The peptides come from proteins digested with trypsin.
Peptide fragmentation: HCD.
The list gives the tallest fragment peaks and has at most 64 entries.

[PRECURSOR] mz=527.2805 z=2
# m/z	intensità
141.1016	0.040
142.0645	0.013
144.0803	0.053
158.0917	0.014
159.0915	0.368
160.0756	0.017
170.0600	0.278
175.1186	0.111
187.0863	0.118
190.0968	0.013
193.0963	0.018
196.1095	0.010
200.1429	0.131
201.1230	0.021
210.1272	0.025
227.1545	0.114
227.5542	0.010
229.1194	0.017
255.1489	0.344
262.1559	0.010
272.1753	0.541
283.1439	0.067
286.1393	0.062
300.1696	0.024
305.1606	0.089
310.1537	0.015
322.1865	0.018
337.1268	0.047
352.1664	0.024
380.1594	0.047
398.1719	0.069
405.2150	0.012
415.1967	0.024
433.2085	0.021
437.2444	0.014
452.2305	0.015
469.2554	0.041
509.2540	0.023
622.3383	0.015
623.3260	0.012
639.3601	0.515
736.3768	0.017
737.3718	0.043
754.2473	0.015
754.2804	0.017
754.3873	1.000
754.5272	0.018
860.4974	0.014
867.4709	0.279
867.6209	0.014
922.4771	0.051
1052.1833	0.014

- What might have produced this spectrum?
  WIDLGFFR, 0.99

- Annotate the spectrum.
  158.0917: y1-NH3 | 159.0915: imm W | 175.1186: y1 | 201.1230: ID-CO internal | 229.1194: ID internal | 272.1753: a2 | 286.1393: DLG internal | 300.1696: b2 | 305.1606: y2-NH3 | 322.1865: y2 | 352.1664: GFF internal | 415.1967: b3 | 433.2085: DLGF internal | 452.2305: y3-NH3 | 469.2554: y3 | 509.2540: y4-NH3 | 622.3383: y5-NH3 | 639.3601: y5 | 736.3768: y6-H2O | 754.3873: y6 | 867.4709: y7

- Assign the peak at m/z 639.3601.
  mz=639.3601; ion=y5; description=the last 5 residues (LGFFR), charge 1+

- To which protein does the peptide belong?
  Peptidoglycan glycosyltransferase RodA (rodA, A0A161PCG3, Bdellovibrio bacteriovorus), residues 107 to 114.

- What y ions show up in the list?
  y1, y2, y3, y5, y6 and y7.